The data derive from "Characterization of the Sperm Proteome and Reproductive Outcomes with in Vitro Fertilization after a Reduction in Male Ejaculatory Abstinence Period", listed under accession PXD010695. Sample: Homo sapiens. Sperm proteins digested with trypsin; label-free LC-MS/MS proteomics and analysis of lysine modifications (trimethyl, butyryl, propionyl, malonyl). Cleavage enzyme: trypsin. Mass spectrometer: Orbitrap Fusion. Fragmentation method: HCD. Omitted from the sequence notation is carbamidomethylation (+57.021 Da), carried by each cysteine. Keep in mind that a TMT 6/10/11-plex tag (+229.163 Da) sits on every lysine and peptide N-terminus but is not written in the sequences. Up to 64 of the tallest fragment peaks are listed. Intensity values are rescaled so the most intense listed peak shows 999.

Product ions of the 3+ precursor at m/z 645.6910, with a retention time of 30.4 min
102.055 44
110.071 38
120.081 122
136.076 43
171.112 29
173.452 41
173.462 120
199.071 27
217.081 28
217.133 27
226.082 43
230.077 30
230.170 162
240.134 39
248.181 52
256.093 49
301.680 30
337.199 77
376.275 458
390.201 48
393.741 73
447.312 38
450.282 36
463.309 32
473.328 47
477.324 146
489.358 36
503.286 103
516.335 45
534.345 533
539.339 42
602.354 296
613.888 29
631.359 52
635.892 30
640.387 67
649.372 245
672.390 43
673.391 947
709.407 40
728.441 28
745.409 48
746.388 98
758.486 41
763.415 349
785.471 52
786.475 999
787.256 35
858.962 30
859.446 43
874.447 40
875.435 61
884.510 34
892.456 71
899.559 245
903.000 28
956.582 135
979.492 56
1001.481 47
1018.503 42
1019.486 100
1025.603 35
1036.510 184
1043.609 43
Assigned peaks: y1 (376.28) | y2 (477.32) | y3 (534.35) | y4 (649.37) | y5 (763.42) | y6 (892.46) | y7 (979.49) | y8 (1036.51) | b1 (390.20) | b2 (503.29) | b3 (602.35) | b4 (673.39) | b5 (786.48) | b6 (899.56) | b7 (956.58) | b8 (1043.61) | y3-H2O (516.34) | y4-H2O (631.36) | y5-H2O (745.41) | y5-NH3 (746.39) | y6-H2O (874.45) | y6-NH3 (875.44) | y8-H2O (1018.50) | y8-NH3 (1019.49) | b8-H2O (1025.60) | int VA (171.11) | int SE-H2O (199.07) | int SE (217.08) | int ND (230.08) | immonium E (102.06) | intact tag (230.17)
Call: CLVALLGSENDGTK, 99%
Precursor error: -1.9 ppm | Neutral mass: 1934.051 Da | Residues the ladder does not order: none